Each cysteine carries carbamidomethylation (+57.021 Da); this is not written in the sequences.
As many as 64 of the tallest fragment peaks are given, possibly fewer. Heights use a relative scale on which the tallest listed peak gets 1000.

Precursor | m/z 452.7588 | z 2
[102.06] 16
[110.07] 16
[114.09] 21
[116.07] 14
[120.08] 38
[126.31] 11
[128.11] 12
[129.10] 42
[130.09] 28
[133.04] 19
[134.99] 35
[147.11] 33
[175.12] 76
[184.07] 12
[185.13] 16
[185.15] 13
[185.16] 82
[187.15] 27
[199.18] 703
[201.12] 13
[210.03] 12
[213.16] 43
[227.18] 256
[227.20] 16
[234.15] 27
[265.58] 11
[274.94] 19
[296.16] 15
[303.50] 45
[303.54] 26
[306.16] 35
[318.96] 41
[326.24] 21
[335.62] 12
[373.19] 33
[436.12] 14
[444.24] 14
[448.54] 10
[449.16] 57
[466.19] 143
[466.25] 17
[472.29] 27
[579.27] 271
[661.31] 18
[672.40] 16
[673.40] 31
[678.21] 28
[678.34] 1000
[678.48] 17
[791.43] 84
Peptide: LIVICMR - 99%
Error: -0.4 ppm
Cleavages seen: 6 of 6
Protein match: adenosine deaminase (add, A0ABT6TEQ9)
Protein positions: 137-143
Residues the ladder does not order: none
Peak identities:
[102.06] 16 = ?
[110.07] 16 = ?
[114.09] 21 = ?
[116.07] 14 = ?
[120.08] 38 = ?
[126.31] 11 = ?
[128.11] 12 = ?
[129.10] 42 = ?
[130.09] 28 = ?
[133.04] 19 = imm(C(cam))
[134.99] 35 = ?
[147.11] 33 = ?
[175.12] 76 = y1
[184.07] 12 = ?
[185.13] 16 = ?
[185.15] 13 = ?
[185.16] 82 = int(IV-CO)
[187.15] 27 = ?
[199.18] 703 = a2
[201.12] 13 = ?
[210.03] 12 = ?
[213.16] 43 = int(IV)
[227.18] 256 = b2
[227.20] 16 = ?
[234.15] 27 = ?
[265.58] 11 = ?
[274.94] 19 = ?
[296.16] 15 = ?
[303.50] 45 = ?
[303.54] 26 = ?
[306.16] 35 = y2
[318.96] 41 = ?
[326.24] 21 = b3
[335.62] 12 = ?
[373.19] 33 = int(VIC)
[436.12] 14 = ?
[444.24] 14 = prec-NH3^2
[448.54] 10 = ?
[449.16] 57 = y3-NH3
[466.19] 143 = y3
[466.25] 17 = ?
[472.29] 27 = ?
[579.27] 271 = y4
[661.31] 18 = y5-NH3
[672.40] 16 = ?
[673.40] 31 = ?
[678.21] 28 = ?
[678.34] 1000 = y5
[678.48] 17 = ?
[791.43] 84 = y6

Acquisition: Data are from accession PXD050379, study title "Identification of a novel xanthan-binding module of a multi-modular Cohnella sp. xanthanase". Sample from Cohnella sp. Sample details: strain: 56 VKM B-36720; genome: JAZDQE000000000; material: culture supernatant (secretome); extract: in-gel tryptic digest. The digest was prepared with trypsin. Tandem mass spectra were obtained on Q Exactive HF by means of HCD fragmentation.